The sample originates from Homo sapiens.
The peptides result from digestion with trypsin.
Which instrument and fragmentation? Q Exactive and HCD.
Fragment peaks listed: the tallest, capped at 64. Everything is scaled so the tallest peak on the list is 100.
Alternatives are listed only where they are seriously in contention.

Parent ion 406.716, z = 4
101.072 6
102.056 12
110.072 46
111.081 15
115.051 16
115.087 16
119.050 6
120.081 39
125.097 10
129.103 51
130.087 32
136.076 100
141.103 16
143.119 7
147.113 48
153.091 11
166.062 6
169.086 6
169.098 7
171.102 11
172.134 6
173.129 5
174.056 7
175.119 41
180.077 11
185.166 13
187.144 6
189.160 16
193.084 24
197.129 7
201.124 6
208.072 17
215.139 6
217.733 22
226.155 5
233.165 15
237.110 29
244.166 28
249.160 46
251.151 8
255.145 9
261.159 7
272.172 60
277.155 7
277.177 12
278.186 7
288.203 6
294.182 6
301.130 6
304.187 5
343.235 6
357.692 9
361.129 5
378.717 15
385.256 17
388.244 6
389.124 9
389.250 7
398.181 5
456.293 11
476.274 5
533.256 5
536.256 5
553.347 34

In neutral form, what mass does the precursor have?
Applying (m/z − 1.00728) × 4 yields 1622.835 Da.

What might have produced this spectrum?
  YIYHK[GG]HDPALPR (secure)

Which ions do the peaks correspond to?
{"110.072": "immonium H", "136.076": "immonium Y", "175.119": "y1", "249.160": "a2", "255.145": "y2-17", "272.172": "y2", "277.155": "b2", "277.177": "y5(2+)", "385.256": "y3", "456.293": "y4", "536.256": "b7(2+)", "553.347": "y5"}

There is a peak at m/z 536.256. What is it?
It is b7(2+) at m/z 536.256: the first 7 residues (YIYHKHD), charge 2+.